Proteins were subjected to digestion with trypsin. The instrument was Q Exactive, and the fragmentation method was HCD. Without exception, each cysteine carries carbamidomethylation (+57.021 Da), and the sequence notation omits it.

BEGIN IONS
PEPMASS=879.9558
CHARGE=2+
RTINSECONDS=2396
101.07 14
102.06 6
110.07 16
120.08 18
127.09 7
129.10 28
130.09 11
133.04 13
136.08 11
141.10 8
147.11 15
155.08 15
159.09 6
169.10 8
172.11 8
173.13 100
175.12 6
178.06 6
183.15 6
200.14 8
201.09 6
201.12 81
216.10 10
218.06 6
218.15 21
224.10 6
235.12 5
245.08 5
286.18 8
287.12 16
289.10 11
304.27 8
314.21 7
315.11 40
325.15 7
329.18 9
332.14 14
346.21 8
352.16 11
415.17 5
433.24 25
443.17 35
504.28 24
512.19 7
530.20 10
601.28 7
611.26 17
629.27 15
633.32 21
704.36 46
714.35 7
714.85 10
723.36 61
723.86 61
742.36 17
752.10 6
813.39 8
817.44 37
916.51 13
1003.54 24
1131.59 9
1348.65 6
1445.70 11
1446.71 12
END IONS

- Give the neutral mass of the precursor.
  1757.897 Da [(m/z − 1.00728) × 2].

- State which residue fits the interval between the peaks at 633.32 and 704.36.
  Here the gap is 71.04, a match for alanine (A) with its residue mass of 71.04.

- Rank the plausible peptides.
  SLIPGCQSVIAEASQAK 99%

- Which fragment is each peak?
  101.07 immonium Q, 102.06 immonium E, 127.09 int(PG-CO), 129.10 y1-H2O, 130.09 y1-NH3, 133.04 immonium C(cam), 147.11 y1, 155.08 int(PG), 173.13 a2, 200.14 y2-H2O, 201.09 int(AE), 201.12 b2, 216.10 int(QS), 218.06 int(GC), 218.15 y2, 289.10 int(CQ), 314.21 b3, 315.11 int(PGC), 329.18 y3-NH3, 346.21 y3, 433.24 y4, 443.17 int(PGCQ), 504.28 y5, 530.20 int(PGCQS), 629.27 int(PGCQSV), 633.32 y6, 704.36 y7, 714.35 y14-H2O^2, 714.85 y14-NH3^2, 723.36 y14^2, 723.86 y14^2 13C, 817.44 y8, 916.51 y9, 1003.54 y10, 1131.59 y11, 1348.65 y13, 1445.70 y14, 1446.71 y14 13C